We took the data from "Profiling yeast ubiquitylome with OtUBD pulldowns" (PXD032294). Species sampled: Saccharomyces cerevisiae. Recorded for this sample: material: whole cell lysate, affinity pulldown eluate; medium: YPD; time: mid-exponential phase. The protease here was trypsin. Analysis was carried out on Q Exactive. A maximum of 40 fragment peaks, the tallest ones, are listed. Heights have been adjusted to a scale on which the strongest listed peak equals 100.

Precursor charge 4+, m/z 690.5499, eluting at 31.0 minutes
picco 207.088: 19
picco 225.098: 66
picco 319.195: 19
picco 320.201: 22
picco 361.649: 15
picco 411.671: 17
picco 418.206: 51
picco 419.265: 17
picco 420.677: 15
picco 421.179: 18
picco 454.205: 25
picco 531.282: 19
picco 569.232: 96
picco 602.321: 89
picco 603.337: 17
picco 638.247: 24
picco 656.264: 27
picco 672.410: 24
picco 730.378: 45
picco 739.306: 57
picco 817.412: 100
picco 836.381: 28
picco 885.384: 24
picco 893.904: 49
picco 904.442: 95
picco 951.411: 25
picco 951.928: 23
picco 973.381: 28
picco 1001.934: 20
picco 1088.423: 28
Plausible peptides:
1. HSTQDSTTDN(deam)GSKENDHSSQAINER - very likely
Formula: C106H167N37O50 | Monoisotopic mass: 2758.1662 Da | Mass error: +1.5 ppm | Intensity explained: 85% | Cleavages seen: 14 of 24 | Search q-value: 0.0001 | Neutral mass: 2758.170 Da | Order not fixed by the main ion series: H1-S2, T3-Q4, G11-H17, N23-R25
Peak labels:
picco 207.088: 19 b2-H2O
picco 225.098: 66 b2
picco 319.195: 19 n/a
picco 320.201: 22 n/a
picco 361.649: 15 n/a
picco 411.671: 17 n/a
picco 418.206: 51 y3
picco 419.265: 17 n/a
picco 420.677: 15 b8-H2O++
picco 421.179: 18 n/a
picco 454.205: 25 b4
picco 531.282: 19 y4
picco 569.232: 96 b5
picco 602.321: 89 y5
picco 603.337: 17 n/a
picco 638.247: 24 b6-H2O
picco 656.264: 27 b6
picco 672.410: 24 n/a
picco 730.378: 45 y6
picco 739.306: 57 b7-H2O
picco 817.412: 100 y7
picco 836.381: 28 y15++
picco 885.384: 24 y16-NH3++
picco 893.904: 49 y16++
picco 904.442: 95 y8
picco 951.411: 25 y17++
picco 951.928: 23 n/a
picco 973.381: 28 b9
picco 1001.934: 20 y18++
picco 1088.423: 28 b10